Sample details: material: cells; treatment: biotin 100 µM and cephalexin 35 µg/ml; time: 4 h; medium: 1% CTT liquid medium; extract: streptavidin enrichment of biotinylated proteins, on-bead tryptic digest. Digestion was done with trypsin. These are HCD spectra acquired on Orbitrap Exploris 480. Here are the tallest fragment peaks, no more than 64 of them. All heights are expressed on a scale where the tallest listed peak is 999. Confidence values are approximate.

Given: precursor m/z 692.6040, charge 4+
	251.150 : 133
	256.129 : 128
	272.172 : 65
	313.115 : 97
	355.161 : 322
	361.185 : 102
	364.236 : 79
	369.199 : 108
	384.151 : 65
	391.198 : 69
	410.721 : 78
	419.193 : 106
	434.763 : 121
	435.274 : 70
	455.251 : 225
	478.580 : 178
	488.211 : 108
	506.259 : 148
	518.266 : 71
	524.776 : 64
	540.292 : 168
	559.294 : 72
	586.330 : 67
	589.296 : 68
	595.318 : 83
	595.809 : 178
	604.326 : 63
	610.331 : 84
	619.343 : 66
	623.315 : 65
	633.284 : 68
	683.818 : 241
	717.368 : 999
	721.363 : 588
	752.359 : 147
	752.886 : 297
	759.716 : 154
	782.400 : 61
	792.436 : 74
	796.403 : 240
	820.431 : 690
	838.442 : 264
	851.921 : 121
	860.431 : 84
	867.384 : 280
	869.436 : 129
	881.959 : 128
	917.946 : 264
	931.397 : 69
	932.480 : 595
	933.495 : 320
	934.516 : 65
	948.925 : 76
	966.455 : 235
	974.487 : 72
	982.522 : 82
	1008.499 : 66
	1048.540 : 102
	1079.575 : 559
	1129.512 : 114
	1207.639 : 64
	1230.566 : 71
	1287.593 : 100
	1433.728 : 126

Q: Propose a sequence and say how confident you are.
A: LHLGDGQVIDQSAPEQPLSYLHGHR (very strong)

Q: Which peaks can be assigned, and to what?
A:
- 251.15: b2
- 256.13: int(SAP)
- 355.16: int(PEQ)
- 361.19: b7++
- 364.24: b3
- 369.20: y3
- 410.72: b8++
- 478.58: y12+++
- 506.26: y4
- 524.78: b10++
- 540.29: y9++
- 595.32: y10-H2O++
- 595.81: y10-NH3++
- 604.33: y10++
- 619.34: y5
- 623.32: b12-H2O++
- 717.37: y12++
- 721.36: b7
- 752.89: y13++
- 782.40: y6
- 792.44: a8
- 796.40: y14++
- 820.43: b8
- 851.92: y15-NH3++
- 860.43: y15++
- 869.44: y7
- 917.95: y16++
- 974.49: y17++
- 982.52: y8
- 1048.54: b10
- 1079.58: y9
- 1207.64: y10
- 1433.73: y12